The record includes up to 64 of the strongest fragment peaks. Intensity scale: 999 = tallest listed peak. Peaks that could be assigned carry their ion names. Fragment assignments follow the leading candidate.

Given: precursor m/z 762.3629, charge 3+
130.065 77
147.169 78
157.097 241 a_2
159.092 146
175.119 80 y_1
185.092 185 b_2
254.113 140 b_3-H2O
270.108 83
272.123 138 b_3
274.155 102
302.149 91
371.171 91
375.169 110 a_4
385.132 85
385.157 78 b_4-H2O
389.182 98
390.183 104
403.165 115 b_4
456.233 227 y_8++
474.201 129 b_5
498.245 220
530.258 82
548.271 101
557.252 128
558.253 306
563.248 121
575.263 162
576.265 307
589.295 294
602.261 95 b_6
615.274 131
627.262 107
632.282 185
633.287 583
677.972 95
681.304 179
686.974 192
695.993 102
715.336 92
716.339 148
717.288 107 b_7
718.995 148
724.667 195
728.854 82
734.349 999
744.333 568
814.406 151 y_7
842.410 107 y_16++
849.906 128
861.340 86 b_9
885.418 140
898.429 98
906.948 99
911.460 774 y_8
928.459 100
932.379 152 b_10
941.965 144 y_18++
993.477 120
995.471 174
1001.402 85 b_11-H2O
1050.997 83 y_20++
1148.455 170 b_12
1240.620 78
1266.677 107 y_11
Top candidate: SPSMAQDSGASELLPN[Ammonia-loss]GDLEKR
How sure: low, 60%
Competing matches: other, low, 40%

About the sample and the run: The sample is from Homo sapiens. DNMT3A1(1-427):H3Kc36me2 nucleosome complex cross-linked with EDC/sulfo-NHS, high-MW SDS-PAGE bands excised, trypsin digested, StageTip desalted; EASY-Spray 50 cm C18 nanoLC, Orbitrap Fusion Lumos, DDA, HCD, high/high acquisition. The sample: material: recombinant DNMT3A1 (1-427) in complex with H3Kc36me2 nucleosomes; treatment: EDC/sulfo-NHS cross-linking; extract: gel bands above DNMT3A1 1-427, tryptic digest. Cleavage enzyme: trypsin. MS instrument: Orbitrap Fusion Lumos.